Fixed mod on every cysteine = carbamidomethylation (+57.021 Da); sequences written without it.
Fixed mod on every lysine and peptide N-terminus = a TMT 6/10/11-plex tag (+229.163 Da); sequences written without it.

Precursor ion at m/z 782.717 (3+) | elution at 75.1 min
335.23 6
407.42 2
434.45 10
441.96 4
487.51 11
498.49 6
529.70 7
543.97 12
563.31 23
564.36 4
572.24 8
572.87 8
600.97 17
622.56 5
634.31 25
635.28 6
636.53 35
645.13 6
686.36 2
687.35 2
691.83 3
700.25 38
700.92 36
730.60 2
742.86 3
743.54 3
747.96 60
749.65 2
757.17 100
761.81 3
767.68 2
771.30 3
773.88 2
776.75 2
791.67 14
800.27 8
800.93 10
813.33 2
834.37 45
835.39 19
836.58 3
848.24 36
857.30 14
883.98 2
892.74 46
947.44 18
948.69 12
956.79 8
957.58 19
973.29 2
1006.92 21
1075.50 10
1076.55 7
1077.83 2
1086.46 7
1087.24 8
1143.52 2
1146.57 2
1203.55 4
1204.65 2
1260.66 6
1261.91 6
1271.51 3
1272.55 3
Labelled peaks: y2 = 335.23; y4 = 563.31; y5 = 634.31; y7 = 834.37; y8 = 947.44; y9 = 1075.50; y10 = 1146.57; y11 = 1203.55; y12 = 1260.66; b5 = 813.33; b6(2+) = 487.51; b7(2+) = 543.97; b8 = 1143.52; b8(2+) = 572.24; b9(2+) = 600.97; b10 = 1271.51; b10(2+) = 636.53; b11(2+) = 700.25; b12(2+) = 757.17; b13(2+) = 800.27; b14(2+) = 857.30; b15(2+) = 892.74; b16(2+) = 956.79; b12-18(2+) = 747.96; b13-18(2+) or b13-17(2+) = 791.67; y4 iso1 = 564.36; y5 iso1 = 635.28; y7 iso1 = 835.39; y9 iso1 = 1076.55; y11 iso1 = 1204.65; b10 iso1 = 1272.55
Call: SHTEECLGGAQISLAEVCR
Conf.: very strong, 99%
Elemental formula: C93[13C]4H161N28[15N]O34S2 | Calculated monoisotopic mass: 2345.1307 Da | Share of listed intensity explained: 70% | Backbone bonds with an ion: 13 of 18 | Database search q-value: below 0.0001 | Species: Mus musculus

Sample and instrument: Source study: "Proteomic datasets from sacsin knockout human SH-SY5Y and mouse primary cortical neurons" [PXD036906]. Sampled organism(s): Mus musculus. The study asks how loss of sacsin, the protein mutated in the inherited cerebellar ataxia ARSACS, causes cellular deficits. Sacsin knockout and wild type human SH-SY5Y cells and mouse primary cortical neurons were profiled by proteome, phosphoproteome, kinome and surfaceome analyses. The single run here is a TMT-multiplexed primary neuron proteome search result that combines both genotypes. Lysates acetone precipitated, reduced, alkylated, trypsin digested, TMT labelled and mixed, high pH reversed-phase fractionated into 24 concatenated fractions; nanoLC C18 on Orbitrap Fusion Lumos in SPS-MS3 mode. Proteins were subjected to digestion with trypsin. Fragmentation type: CID. MS2 resolution: low (0.5 m/z tolerance).